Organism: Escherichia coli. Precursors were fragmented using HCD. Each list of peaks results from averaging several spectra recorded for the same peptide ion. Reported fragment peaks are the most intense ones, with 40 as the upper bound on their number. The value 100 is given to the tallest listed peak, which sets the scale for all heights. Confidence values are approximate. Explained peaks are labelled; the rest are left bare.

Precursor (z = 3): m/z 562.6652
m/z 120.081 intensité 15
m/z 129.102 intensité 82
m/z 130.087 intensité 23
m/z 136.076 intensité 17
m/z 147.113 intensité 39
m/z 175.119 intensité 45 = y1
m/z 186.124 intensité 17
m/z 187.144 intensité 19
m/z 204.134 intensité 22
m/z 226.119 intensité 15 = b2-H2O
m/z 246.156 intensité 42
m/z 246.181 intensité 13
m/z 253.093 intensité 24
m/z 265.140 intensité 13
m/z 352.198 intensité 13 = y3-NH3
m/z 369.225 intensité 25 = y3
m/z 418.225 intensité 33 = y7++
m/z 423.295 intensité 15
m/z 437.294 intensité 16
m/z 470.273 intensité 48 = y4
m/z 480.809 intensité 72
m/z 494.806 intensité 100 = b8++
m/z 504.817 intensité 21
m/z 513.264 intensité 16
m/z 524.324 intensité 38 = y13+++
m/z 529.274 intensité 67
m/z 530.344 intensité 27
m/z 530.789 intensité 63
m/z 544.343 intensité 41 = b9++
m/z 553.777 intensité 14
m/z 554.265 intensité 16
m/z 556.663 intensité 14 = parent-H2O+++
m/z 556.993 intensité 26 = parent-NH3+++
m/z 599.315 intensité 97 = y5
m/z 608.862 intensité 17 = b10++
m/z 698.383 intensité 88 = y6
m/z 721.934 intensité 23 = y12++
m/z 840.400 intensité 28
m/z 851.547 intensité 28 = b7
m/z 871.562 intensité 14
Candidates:
1. DKKRPLLHVETPPR: 0.99
Modified residues: none | Chemical formula: C75H128N24O20 | Protein: Shikimate kinase 1 (aroK, P0A6D7) | Protein's organism: Escherichia coli